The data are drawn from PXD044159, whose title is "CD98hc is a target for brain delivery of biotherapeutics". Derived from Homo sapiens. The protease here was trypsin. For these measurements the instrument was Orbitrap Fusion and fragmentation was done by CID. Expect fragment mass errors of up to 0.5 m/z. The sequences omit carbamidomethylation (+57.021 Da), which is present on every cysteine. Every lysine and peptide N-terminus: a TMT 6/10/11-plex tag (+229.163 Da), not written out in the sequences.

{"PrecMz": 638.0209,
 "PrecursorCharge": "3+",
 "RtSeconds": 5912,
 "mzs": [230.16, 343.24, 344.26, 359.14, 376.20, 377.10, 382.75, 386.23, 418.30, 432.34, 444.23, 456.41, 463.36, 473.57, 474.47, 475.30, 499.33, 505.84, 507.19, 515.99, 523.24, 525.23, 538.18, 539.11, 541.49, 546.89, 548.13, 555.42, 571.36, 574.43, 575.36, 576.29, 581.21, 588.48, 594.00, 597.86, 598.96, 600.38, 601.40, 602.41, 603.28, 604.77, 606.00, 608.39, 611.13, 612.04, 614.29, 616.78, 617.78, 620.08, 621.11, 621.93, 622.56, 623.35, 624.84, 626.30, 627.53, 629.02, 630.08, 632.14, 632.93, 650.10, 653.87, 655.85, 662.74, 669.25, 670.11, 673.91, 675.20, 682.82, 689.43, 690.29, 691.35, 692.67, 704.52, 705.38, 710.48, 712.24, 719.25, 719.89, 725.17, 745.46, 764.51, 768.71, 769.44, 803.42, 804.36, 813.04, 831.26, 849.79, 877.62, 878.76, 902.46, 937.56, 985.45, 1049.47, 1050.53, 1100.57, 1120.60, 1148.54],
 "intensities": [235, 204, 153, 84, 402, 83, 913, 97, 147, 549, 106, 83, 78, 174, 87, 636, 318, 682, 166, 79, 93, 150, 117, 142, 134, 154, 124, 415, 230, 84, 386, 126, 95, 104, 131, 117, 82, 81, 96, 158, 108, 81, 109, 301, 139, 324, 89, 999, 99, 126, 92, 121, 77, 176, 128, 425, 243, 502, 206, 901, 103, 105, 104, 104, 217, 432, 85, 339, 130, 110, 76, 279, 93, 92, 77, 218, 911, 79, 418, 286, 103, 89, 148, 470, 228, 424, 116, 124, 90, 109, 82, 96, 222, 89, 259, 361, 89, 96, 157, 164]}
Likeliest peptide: GVLHQVM[+15.9949]VLDSEALR
Match confidence: 0.99
Mods: oxidation on M7; Molecular formula: C80[13C]4H143N22[15N]O25S; Calculated mass: 1911.0451 Da; Intensity explained: 34%; Backbone bonds with an ion: 10 of 14; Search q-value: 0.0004; Taxon: Homo sapiens; Measured neutral mass: 1911.041 Da
Fragment matches:
m/z 359.14: y3
m/z 382.75: b5^2
m/z 386.23: b2
m/z 432.34: b6^2
m/z 499.33: b3
m/z 505.84: b7^2
m/z 525.23: y9^2
m/z 555.42: b8^2
m/z 575.36: y5
m/z 576.29: y5 13C
m/z 612.04: b9^2
m/z 632.14: precursor-18^3
m/z 669.25: b10^2
m/z 690.29: y6
m/z 691.35: y6 13C
m/z 803.42: y7
m/z 804.36: y7 13C
m/z 813.04: b13^2
m/z 902.46: y8
m/z 1049.47: y9
m/z 1050.53: y9 13C
m/z 1148.54: y10